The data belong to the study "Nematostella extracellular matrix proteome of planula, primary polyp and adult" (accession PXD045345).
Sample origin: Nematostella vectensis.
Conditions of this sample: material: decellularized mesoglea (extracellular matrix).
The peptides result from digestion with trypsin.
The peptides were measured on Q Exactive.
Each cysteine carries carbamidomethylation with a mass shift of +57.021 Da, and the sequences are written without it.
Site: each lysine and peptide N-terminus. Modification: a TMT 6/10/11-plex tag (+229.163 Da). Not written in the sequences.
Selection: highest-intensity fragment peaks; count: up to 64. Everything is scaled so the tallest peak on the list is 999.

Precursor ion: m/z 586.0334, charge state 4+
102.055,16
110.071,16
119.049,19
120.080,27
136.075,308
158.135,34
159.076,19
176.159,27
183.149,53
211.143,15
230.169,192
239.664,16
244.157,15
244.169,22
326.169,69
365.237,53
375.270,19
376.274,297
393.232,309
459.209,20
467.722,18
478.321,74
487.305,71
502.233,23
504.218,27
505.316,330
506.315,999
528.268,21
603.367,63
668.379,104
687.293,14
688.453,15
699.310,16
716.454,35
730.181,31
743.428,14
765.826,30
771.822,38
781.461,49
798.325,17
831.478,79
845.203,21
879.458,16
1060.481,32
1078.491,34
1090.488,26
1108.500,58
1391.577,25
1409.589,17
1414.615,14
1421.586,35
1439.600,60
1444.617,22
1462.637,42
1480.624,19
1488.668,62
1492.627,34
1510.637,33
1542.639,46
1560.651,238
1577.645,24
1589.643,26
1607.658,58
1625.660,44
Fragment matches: y1 +K 376.274 | y2 +E 505.316 | y3 +Y 668.379 | y4 +L 781.461 | y5^2+ +D(ca) 467.722 | y7 +SS 1108.500 | y10 +SED 1439.600 | y11 +A 1510.637 | y12 +D 1625.660 | b1 +Y 393.232 | b2 +L 506.315 | b3 +P 603.367 | b4 +I 716.454 | b5 +D 831.478 | b12 1560.651 | y2-H2O 487.305 | y2-H2O^2+ 244.157 | y5-NH3^2+ 459.209 | y6-H2O^2+ 502.233 | y7-H2O 1090.488 | y10-H2O 1421.586 | y11-H2O 1492.627 | y12-H2O 1607.658 | b12-H2O 1542.639 | a1 365.237 | a2 478.321 | a4 688.453 | internal AS 159.076 | internal LP-CO 183.149 | internal LP 211.143 | internal PID 326.169 | imm(E) 102.055 | imm(Y) 136.075 | tag ion 230.169
Best hit: YLPIDASEDSSDLYEK with a calcium ion in place of two protons (+37.947 Da); the site is not settled
How sure: 90%
Lower-ranked matches: -
Protein match: Uncharacterized protein (NEMVEDRAFT_v1g167354, A7S7E1)
Protein positions: 144-159
Organism: Nematostella vectensis
Measured neutral mass: 2340.104 Da